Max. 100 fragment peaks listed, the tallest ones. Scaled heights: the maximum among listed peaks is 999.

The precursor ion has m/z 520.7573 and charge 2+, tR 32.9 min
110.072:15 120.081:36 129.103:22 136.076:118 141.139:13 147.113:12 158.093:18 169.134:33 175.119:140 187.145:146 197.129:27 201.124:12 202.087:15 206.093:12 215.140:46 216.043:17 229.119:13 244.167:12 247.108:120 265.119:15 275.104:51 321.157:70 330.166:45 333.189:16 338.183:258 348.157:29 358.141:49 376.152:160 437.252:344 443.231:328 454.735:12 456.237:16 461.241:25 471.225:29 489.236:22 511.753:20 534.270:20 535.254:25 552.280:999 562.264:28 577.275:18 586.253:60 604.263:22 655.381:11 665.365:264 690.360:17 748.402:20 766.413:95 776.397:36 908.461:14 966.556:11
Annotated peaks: {"175.119": "y1", "552.280": "y4", "665.365": "y5", "333.189": "y5++", "456.237": "y7++", "229.119": "b2", "376.152": "b3", "489.236": "b4", "158.093": "y1-NH3", "534.270": "y4-H2O", "535.254": "y4-NH3", "748.402": "y6-CH4SO", "358.141": "b3-H2O", "471.225": "b4-H2O", "201.124": "a2", "348.157": "a3", "461.241": "a4", "511.753": "parent-H2O++", "120.081": "immonium F"}
Best candidate: EVM(ox)LETFR
Conf.: 0.95
Modified residues: oxidation on M3
Calculated mass: 1039.5008 Da
Mass error: -0.8 ppm
Intensity explained: 48%
Bonds covered: 5 of 7

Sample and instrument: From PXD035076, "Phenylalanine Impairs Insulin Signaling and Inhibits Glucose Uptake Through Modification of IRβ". Species sampled: Homo sapiens. Sample conditions: strain: HepG2; material: cells; genotype: ectopic expression of FLAG-tagged insulin receptor; extract: anti-FLAG immunoprecipitation of insulin receptor, on-bead trypsin digest. For digestion, trypsin was used. Precursors were fragmented using HCD; instrument: Orbitrap Fusion Lumos.